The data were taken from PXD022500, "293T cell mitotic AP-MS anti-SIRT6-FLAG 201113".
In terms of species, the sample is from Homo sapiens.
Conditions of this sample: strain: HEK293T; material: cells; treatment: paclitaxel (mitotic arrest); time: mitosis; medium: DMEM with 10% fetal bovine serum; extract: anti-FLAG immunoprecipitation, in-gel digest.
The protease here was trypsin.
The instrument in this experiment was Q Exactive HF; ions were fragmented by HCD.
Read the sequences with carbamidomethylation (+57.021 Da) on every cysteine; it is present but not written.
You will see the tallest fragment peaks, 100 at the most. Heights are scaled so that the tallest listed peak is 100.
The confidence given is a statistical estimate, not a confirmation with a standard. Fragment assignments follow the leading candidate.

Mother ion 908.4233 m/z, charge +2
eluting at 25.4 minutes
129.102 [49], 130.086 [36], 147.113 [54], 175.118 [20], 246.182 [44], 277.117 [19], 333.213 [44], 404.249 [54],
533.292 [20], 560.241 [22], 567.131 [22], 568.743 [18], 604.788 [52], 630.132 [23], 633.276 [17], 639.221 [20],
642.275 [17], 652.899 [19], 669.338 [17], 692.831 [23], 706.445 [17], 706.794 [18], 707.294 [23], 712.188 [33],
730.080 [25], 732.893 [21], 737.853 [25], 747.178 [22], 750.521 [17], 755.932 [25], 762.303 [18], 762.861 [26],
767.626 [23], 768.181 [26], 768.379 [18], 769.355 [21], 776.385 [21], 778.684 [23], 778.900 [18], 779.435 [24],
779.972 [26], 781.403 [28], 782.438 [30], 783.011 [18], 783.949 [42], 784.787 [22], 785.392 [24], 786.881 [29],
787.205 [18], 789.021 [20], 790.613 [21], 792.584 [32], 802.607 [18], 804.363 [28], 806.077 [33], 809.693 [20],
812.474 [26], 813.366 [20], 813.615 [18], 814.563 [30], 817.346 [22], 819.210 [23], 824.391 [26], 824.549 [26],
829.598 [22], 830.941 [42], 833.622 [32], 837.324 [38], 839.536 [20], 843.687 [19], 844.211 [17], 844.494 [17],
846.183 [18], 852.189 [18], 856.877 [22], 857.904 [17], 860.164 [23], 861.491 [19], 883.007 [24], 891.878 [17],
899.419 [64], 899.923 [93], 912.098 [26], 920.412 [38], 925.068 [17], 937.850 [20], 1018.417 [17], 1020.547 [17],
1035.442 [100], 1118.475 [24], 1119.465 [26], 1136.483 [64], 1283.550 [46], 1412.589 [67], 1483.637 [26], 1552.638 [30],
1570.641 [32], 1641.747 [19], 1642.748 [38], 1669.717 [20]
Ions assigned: 1035.442 = b(8); 899.923 = precursor-NH3^2; 1412.589 = b(11); 1136.483 = b(9); 899.419 = precursor-H2O^2; 147.113 = y(1); 404.249 = y(4); 129.102 = y(1)-H2O; 1283.550 = b(10); 246.182 = y(2); 333.213 = y(3); 920.412 = b(7); 130.086 = y(1)-NH3; 1570.641 = b(13); 1552.638 = b(13)-H2O; 781.403 = y(7); 1483.637 = b(12); 1119.465 = b(9)-NH3; 1118.475 = b(9)-H2O; 707.294 = b(5); 560.241 = b(4)-H2O; 533.292 = y(5); 1669.717 = b(14); 568.743 = b(9)^2; 706.794 = b(11)^2; 633.276 = b(10)-H2O^2; 1018.417 = b(8)-NH3; 642.275 = b(10)^2
Shortlist:
* EYERENVDTFEASVK | 99%
Modifications: none
Calculated mass: 1814.8323 Da
Share of listed intensity explained: 39%
Bonds covered: 9 of 14
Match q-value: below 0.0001
Neutral mass: 1814.832 Da
Residues whose order the peaks leave open: E1-E5, N6-V7